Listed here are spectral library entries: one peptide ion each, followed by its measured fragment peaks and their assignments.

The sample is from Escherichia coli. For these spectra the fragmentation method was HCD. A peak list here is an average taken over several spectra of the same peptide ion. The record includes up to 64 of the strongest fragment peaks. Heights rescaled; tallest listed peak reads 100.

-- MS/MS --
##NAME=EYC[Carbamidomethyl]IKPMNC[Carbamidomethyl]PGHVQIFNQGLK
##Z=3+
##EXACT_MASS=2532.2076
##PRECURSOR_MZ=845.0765
n	mass/charge	Intensity	Ion
1	175.119	10
2	201.106	7	int PM-CO
3	229.100	10	int PM
4	242.186	13	y(2)-H2O
5	243.109	6	int NQ
6	246.127	32	int C[Carbamidomethyl]I-CO
7	247.108	16
8	260.197	10	y(2)
9	264.145	7
10	265.118	50	a(2)
11	274.122	16	int C[Carbamidomethyl]I
12	275.103	17	b(2)-H2O
13	292.129	10
14	293.113	19	b(2)
15	317.218	23	y(3)
16	324.101	7	int YC[Carbamidomethyl]
17	343.143	13	int PMN
18	344.123	20
19	360.170	6
20	362.134	28
21	407.139	9
22	425.149	7	a(3)
23	428.250	10	y(4)-NH3
24	429.213	7
25	435.133	77	b(3)-H2O
26	445.277	10	y(4)
27	453.144	81	b(3)
28	457.208	9
29	475.223	11
30	559.320	18	y(5)
31	566.228	9	b(4)
32	592.333	12	y(10)++
33	631.267	8
34	669.370	17	y(12)++
35	706.388	31	y(6)
36	721.312	8
37	730.316	12
38	744.313	15	b(12)++
39	747.709	10	y(19)+++
40	749.887	6
41	766.311	10
42	785.341	7	b(13)-NH3++
43	794.305	14
44	802.403	22
45	806.907	9
46	819.473	22	y(7)
47	839.074	16	precursor-H2O+++
48	857.879	8	b(14)++
49	871.928	8	y(15)++
50	893.371	11
51	911.448	7
52	911.943	18	y(16)-NH3++
53	914.420	6	b(15)++
54	920.453	100	y(16)++
55	930.507	18	y(8)-NH3
56	947.531	41	y(8)
57	975.992	11	y(17)-NH3++
58	984.501	34	y(17)++
59	1041.044	9	y(18)++
60	1046.600	38	y(9)
61	1121.060	8	y(19)++
62	1240.682	8	y(11)
63	1337.733	30	y(12)
64	1350.567	8	b(11)
Probability: 99%